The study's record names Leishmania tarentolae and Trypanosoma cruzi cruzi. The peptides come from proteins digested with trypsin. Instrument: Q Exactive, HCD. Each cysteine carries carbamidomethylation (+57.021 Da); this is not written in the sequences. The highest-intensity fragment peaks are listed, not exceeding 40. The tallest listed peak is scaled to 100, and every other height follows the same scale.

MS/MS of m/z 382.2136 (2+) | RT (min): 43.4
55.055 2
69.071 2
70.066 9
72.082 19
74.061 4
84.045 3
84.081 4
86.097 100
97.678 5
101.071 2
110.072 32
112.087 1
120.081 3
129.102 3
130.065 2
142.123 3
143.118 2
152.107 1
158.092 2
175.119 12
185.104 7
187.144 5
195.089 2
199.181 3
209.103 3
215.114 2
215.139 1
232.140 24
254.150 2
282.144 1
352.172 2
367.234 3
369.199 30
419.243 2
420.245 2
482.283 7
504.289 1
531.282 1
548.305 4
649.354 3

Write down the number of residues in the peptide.
Residues: 7.

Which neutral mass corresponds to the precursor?
762.413 Da, obtained as 2 × (m/z − 1.00728).

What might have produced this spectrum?
[-17.0265]-QGLIHGR
Confidence: 98%
Runners-up: none found

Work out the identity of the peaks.
175.119 [y1], 232.140 [y2], 369.199 [y3], 482.283 [y4], 282.144 [b3], 158.092 [y1-NH3], 215.114 [y2-NH3], 352.172 [y3-NH3], 84.045 [a1], 254.150 [a3], 195.089 [internal HG], 86.097 [immonium L/I], 101.071 [immonium Q], 110.072 [immonium H], 112.087 [immonium R-NH3]

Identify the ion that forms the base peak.
Peak at m/z 86.097, assigned immonium L/I: the immonium ion of leucine or isoleucine.

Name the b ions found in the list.
b3.

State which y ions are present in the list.
y1, y2, y3 and y4.

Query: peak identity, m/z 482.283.
The peak at m/z 482.283 is the ion y4, which here means the last 4 residues (IHGR), charge 1+.